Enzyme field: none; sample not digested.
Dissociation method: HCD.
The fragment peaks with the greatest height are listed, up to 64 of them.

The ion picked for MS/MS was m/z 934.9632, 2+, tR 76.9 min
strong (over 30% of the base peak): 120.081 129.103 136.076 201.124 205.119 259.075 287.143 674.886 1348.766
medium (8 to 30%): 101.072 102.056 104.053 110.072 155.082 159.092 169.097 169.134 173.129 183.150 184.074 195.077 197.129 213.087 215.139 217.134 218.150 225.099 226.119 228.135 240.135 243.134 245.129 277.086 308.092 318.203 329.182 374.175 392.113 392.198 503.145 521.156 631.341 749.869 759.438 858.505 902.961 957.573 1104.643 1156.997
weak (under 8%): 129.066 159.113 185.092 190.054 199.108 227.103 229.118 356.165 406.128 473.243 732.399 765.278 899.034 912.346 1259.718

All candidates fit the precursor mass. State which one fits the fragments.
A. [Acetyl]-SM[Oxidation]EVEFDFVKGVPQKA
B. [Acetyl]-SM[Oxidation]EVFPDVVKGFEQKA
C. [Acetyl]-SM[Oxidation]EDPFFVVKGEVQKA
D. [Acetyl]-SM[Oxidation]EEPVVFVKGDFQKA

The peptide is [Acetyl]-SM[Oxidation]EDPFFVVKGEVQKA (C).

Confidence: 0.99
Peak identities:
- 120.081: imm(F)
- 259.075: b(2)-H2O
- 674.886: y(12)++
- 1348.766: y(12)
- 201.124: y(2)-NH3
- 218.150: y(2)
- 277.086: b(2)
- 521.156: b(4)
- 102.056: a(1)
- 902.961: precursor-CH4SO++
- 101.072: imm(Q)
- 858.505: y(8)
- 759.438: y(7)
- 392.113: int(M[Oxidation]ED)
- 631.341: y(6)
- 957.573: y(9)
- 392.198: int(PFF)
- 1104.643: y(10)
- 503.145: b(4)-H2O
- 329.182: y(3)-NH3
- 104.053: imm(M)
- 213.087: b(2)-CH4SO
- 912.346: b(7)
- 765.278: b(6)
- 406.128: b(3)
- 732.399: y(13)++